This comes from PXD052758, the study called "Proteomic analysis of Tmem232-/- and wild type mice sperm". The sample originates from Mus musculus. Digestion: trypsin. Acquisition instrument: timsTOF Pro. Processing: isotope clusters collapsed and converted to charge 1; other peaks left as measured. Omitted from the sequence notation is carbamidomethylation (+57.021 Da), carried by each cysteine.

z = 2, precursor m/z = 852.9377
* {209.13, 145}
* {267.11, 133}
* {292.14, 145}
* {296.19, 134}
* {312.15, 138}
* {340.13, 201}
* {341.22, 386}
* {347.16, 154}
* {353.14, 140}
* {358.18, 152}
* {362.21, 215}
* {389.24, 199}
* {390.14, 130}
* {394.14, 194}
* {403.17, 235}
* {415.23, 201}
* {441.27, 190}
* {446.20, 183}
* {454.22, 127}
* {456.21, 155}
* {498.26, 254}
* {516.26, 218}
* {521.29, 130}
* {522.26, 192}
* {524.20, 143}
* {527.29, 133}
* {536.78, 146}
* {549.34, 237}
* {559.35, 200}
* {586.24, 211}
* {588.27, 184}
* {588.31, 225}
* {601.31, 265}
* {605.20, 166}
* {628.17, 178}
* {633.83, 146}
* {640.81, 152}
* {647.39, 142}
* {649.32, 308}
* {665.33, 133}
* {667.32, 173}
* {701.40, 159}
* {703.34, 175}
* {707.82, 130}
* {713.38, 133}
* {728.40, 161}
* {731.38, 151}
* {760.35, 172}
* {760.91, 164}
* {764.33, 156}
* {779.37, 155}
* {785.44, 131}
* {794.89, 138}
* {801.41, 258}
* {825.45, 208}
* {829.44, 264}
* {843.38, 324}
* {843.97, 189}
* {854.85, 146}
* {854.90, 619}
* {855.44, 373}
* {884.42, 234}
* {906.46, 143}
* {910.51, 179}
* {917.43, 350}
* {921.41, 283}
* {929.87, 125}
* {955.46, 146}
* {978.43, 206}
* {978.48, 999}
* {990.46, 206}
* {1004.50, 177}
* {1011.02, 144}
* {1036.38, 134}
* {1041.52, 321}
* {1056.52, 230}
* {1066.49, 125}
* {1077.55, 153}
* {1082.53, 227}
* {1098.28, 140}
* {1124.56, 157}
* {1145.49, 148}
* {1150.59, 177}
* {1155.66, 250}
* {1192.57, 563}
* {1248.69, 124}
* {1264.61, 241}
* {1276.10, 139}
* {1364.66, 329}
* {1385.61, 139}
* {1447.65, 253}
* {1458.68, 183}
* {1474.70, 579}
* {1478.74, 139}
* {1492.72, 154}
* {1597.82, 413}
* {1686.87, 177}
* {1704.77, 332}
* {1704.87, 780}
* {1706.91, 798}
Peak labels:
b3: 341.22
y3: 389.24
y5: 649.32
y6-H2O: 760.35
y14-NH3++: 794.89
y8: 978.48
y9: 1077.55
y10: 1192.57
y12: 1364.66
y13-H2O: 1474.70
y13: 1492.72
precursor: 1704.87
Assignment: VLQTADVSIEEMIEK, 0.99
Calculated mass: 1703.8652 Da; Error: -2.5 ppm; Bonds covered: 7 of 14; Protein's organism: Mus musculus; Neutral mass: 1703.861 Da; Order not fixed by the main ion series: V1-L2, T4-A5, S8-E10, E11-M12, I13-K15